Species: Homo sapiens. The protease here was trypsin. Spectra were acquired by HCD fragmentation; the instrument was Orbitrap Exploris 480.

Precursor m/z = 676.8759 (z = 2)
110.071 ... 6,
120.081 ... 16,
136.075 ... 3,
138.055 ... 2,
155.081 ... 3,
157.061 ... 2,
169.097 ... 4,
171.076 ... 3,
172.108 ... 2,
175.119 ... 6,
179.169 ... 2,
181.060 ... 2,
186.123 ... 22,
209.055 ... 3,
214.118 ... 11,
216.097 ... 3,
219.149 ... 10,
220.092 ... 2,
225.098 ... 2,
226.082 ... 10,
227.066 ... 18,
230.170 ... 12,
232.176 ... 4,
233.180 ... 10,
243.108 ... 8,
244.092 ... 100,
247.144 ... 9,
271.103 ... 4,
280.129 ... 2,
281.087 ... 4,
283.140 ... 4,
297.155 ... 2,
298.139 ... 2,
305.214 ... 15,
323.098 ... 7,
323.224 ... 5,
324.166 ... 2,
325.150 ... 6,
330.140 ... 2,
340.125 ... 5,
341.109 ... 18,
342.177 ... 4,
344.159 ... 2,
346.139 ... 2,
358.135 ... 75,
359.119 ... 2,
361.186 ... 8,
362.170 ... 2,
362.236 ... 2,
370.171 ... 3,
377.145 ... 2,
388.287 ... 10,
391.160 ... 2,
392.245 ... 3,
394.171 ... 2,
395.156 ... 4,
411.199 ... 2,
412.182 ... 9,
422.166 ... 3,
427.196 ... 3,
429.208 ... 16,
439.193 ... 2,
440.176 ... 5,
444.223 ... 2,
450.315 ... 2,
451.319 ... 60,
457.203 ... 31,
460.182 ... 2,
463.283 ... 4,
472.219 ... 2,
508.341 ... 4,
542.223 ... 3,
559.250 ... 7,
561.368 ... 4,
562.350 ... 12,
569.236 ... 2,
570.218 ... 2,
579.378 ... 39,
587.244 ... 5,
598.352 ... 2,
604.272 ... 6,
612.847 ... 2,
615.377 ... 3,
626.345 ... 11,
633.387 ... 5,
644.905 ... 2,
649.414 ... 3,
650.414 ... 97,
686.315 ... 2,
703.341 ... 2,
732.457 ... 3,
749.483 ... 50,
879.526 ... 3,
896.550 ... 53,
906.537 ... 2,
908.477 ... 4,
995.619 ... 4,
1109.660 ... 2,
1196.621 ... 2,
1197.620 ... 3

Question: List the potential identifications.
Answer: DQNVFVAQK(tmtpro), secure, 99%

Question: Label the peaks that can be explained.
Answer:
451.319 → y1
579.378 → y2
650.414 → y3
749.483 → y4
896.550 → y5
995.619 → y6
1109.660 → y7
244.092 → b2
358.135 → b3
457.203 → b4
604.272 → b5
703.341 → b6
561.368 → y2-H2O
562.350 → y2-NH3
633.387 → y3-NH3
732.457 → y4-NH3
879.526 → y5-NH3
226.082 → b2-H2O
227.066 → b2-NH3
340.125 → b3-H2O
341.109 → b3-NH3
439.193 → b4-H2O
440.176 → b4-NH3
587.244 → b5-NH3
686.315 → b6-NH3
216.097 → a2
330.140 → a3
429.208 → a4
186.123 → int(NV-CO)
214.118 → int(NV)
219.149 → int(VF-CO)
243.108 → int(QN)
247.144 → int(VF)
342.177 → int(QNV)
361.186 → int(NVF)
120.081 → immonium F
305.214 → intact tag

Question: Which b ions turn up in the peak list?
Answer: b2, b3, b4, b5 and b6.

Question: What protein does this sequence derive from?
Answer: Collagen alpha-3(VI) chain (COL6A3, P12111), residues 1848 to 1856.